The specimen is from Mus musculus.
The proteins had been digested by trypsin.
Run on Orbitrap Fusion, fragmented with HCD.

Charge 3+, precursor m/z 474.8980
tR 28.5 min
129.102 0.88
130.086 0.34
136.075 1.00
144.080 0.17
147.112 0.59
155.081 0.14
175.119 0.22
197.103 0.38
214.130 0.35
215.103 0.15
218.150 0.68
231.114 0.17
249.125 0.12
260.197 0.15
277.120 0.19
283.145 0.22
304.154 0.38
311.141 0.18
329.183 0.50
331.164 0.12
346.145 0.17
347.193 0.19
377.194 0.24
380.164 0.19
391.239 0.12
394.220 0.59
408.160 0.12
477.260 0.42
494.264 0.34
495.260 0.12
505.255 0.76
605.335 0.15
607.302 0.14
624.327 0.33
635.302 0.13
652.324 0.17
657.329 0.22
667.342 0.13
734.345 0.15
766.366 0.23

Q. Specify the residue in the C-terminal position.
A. Lysine [K].

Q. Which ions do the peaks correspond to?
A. 147.112 y1 +K, 218.150 y2 +A, 347.193 y3 +E, 494.264 y4 +F, 657.329 y5 +Y, 214.130 b2 +GR, 377.194 b3 +Y, 505.255 b4 +Q, 652.324 b5 +F, 766.366 b6 +N, 129.102 y1-H2O, 130.086 y1-NH3, 329.183 y3-H2O, 197.103 b2-NH3, 635.302 b5-NH3, 477.260 a4, 624.327 a5, 249.125 FE-CO internal, 277.120 FE internal, 283.145 YF-CO internal, 311.141 YF internal, 136.075 imm. Y

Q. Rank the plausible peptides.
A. GRYQFNYFEAK [0.99]

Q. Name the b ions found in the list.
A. b2, b3, b4, b5 and b6.

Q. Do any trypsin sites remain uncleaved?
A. Yes, 1; the enzyme did not cut after R2.